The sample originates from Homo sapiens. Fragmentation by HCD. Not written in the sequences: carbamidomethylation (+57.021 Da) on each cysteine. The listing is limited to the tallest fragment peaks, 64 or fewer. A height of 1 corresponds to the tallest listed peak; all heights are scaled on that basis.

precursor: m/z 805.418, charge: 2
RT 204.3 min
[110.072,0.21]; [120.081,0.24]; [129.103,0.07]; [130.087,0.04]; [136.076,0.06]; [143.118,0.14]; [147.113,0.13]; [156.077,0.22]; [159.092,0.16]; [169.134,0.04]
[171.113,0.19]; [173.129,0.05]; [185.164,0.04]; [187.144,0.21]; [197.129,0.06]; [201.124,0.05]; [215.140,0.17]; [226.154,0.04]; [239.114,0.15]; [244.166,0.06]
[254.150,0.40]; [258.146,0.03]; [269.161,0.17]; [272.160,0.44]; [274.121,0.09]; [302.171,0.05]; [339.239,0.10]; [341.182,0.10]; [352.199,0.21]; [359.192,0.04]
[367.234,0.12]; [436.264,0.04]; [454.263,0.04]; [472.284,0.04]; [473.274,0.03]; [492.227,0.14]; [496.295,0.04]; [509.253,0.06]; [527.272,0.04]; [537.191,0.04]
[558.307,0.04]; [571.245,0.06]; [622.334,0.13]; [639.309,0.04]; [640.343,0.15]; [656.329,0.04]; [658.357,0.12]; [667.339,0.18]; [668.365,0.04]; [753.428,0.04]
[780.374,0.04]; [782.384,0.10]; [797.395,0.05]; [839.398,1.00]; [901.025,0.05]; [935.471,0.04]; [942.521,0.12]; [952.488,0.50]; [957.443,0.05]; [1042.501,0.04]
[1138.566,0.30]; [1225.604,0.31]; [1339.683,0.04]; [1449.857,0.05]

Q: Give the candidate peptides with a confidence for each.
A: GLTLSWIGDGNNILH
Estimated probability: 99%

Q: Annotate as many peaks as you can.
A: 156.077 (y1); 269.161 (y2); 496.295 (y4); 782.384 (y7); 839.398 (y8); 952.488 (y9); 1138.566 (y10); 1225.604 (y11); 171.113 (b2); 272.160 (b3); 472.284 (b5); 658.357 (b6); 935.471 (y9-17); 254.150 (b3-18); 367.234 (b4-18); 454.263 (b5-18); 640.343 (b6-18); 753.428 (b7-18); 143.118 (a2); 244.166 (a3); 173.129 (int(LS-28)); 187.144 (int(LT-28)); 197.129 (int(LT-18)); 201.124 (int(LS)); 215.140 (int(LT)); 274.121 (int(SW)); 302.171 (int(TLS)); 110.072 (imm H); 159.092 (imm W)

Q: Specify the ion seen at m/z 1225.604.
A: m/z 1225.604: y11, the last 11 residues (SWIGDGNNILH), charge 1+.